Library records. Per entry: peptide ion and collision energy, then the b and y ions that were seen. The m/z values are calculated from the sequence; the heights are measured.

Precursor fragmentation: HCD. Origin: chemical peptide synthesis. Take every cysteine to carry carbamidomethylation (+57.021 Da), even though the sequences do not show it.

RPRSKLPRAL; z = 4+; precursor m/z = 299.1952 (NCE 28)
132.102|0.040 y1+;203.139|0.010 y2+;205.635|0.070 b3++;209.135|0.040 b5+++;228.650|0.080 y4++;246.829|0.080 b6+++;249.151|0.070 b4++;254.161|0.150 b2+;313.198|0.690 b5++;331.214|0.150 b8+++
354.893|0.010 b9+++;359.240|0.170 y3+;369.740|0.040 b6++;418.267|0.010 b7++;456.293|1.000 y4+;496.317|0.020 b8++;497.294|0.010 b4+;519.333|0.050 y9++;569.377|0.030 y5+

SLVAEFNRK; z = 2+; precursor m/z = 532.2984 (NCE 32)
147.113|0.070 y1+;201.123|0.800 b2+;300.192|0.210 b3+;303.214|0.020 y2+;347.188|0.040 y5++;371.229|0.040 b4+;382.706|0.230 y6++;417.257|0.060 y3+;432.240|0.430 y7++;488.782|0.060 y8++
500.271|0.020 b5+;564.325|0.290 y4+;693.368|0.390 y5+;764.405|1.000 y6+;863.473|0.530 y7+;917.484|0.010 b8+

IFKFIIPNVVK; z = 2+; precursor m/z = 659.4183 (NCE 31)
147.113|0.340 y1+;246.181|0.180 y2+;261.160|0.230 b2+;345.250|0.040 y3+;389.255|0.160 b3+;529.342|0.850 y9++;536.323|0.360 b4+;556.345|0.790 y5+;602.876|0.240 y10++;649.407|0.150 b5+
669.429|0.430 y6+;762.491|0.100 b6+;782.513|0.660 y7+;929.582|1.000 y8+;973.587|0.060 b8+;1057.677|0.280 y9+;1072.655|0.060 b9+

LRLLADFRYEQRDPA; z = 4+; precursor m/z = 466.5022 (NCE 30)
187.108|0.090 y2+;192.142|0.020 b3++;270.192|0.250 b2+;284.202|0.020 b5++;302.135|0.030 y3+;383.277|0.440 b3+;458.236|0.050 y4+;493.301|0.030 b8++;496.361|0.480 b4+;517.754|0.090 y8++
521.291|0.020 b12+++;559.634|0.300 b13+++;567.398|0.080 b5+;583.973|0.040 y14+++;586.294|0.090 y5+;591.289|1.000 y9++;591.985|0.070 b14+++;639.354|0.030 b10++;648.802|0.890 y10++;682.425|0.220 b6+
684.321|0.600 y11++;740.863|0.030 y12++;878.400|0.030 y7+

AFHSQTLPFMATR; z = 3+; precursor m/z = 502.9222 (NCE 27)
175.119|0.030 y1+;276.167|0.020 y2+;336.659|0.050 b6++;347.204|0.090 y3+;356.172|0.030 b3+;361.686|0.580 y6++;393.201|0.020 b7++;418.228|0.010 y7++;441.727|0.020 b8++;443.204|0.020 b4+
478.244|0.270 y4+;571.262|0.050 b5+;625.313|0.230 y5+;672.310|0.310 b6+;722.365|1.000 y6+;785.394|0.130 b7+;1029.515|0.020 b9+

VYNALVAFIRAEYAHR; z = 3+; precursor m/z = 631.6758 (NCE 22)
263.139|0.200 b2+;377.182|0.095 b3+;448.219|0.095 b4+;451.733|0.021 y7++;508.275|0.021 y8++;561.303|0.074 b5+;581.809|0.084 y9++;617.328|0.232 y10++;660.372|0.042 b6+;666.862|0.379 y11++
723.404|0.337 y12++;731.409|0.021 b7+;758.923|0.242 y13++;815.944|1.000 y14++;897.476|0.126 y15++

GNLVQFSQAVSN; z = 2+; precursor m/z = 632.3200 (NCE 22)
133.061|0.640 y1+;172.072|0.100 b2+;220.093|1.000 y2+;285.156|0.300 b3+;319.161|0.140 y3+;384.224|0.280 b4+;390.198|0.070 y4+;512.283|0.230 b5+;518.257|0.090 y5+;605.289|0.250 y6+
659.351|0.240 b6+;752.357|0.240 y7+;874.442|0.080 b8+;880.416|0.410 y8+;945.479|0.210 b9+;979.484|0.100 y9+;1044.547|0.580 b10+;1131.579|0.450 b11+

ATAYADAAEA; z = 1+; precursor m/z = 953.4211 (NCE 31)
173.092|0.339 b2+;244.129|1.000 b3+;407.193|0.464 b4+;478.230|0.411 b5+;593.257|0.679 b6+;664.294|0.714 b7+